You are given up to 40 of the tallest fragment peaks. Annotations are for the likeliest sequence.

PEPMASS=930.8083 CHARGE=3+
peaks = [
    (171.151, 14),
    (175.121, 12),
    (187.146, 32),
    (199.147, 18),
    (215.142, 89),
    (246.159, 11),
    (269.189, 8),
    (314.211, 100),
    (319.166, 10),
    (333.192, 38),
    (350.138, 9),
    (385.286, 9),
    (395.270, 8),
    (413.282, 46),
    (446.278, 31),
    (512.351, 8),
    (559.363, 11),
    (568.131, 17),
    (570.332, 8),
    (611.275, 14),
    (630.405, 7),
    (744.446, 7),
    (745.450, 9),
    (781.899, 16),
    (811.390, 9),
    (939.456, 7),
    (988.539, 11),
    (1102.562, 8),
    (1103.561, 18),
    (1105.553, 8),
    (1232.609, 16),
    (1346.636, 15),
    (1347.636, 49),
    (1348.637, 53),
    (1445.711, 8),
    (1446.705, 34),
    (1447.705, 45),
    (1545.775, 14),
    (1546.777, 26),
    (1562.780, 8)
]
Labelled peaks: 319.166 y3 +N[Deamidated]GK; 611.275 y5 +YE; 811.390 y7 +TV; 939.456 y8 +Q; 1562.780 y14; 781.899 y14++; 570.332 b5; 1545.775 y14-NH3; 1546.777 y14-NH3 isotope
Best candidate: DKNIVTVSQNEPGQDLLQTVYEN[Deamidated]GK - 0.45
Measured neutral mass: 2789.403 Da

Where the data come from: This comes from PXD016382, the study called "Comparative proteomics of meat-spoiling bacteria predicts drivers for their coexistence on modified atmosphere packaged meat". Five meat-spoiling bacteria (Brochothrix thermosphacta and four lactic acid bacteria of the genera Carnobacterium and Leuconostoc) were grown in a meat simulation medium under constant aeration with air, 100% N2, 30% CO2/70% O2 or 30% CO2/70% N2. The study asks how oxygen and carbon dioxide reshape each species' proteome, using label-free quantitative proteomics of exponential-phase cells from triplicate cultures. Experimental condition: material: bacterial cells; medium: meat simulation medium; time: exponential growth phase. Protease: trypsin. Fragmentation by HCD; spectra measured on Q Exactive HF-X.